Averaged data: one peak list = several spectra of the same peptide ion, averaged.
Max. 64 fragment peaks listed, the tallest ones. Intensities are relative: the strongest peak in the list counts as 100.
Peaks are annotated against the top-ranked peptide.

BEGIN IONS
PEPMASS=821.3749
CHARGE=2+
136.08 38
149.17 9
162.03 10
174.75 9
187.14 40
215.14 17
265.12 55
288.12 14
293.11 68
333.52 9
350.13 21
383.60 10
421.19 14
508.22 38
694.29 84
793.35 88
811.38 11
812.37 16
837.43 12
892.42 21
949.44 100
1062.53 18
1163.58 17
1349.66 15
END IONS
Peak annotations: 136.08 [imm Y]; 187.14 [internal-TL-CO]; 215.14 [internal-TL]; 265.12 [a(2)]; 288.12 [internal-GET]; 293.11 [b(2)]; 350.13 [b(3)]; 421.19 [y(4)]; 508.22 [y(5)]; 694.29 [y(7)]; 793.35 [y(8)]; 812.37 [parent-H2O^2+]; 892.42 [y(9)]; 949.44 [y(10)]; 1062.53 [y(11)]; 1163.58 [y(12)]; 1349.66 [y(14)]
ID: YEGETLGVVGESGC[+57.0215]GK, very strong
Modified residues: carbamidomethylation on C14
Chemical formula: C68H108N18O27S
Residues the ladder does not order: Y1-E2, G10-E11, G13-K16

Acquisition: Taxonomy: Escherichia coli. Fragmentation = HCD.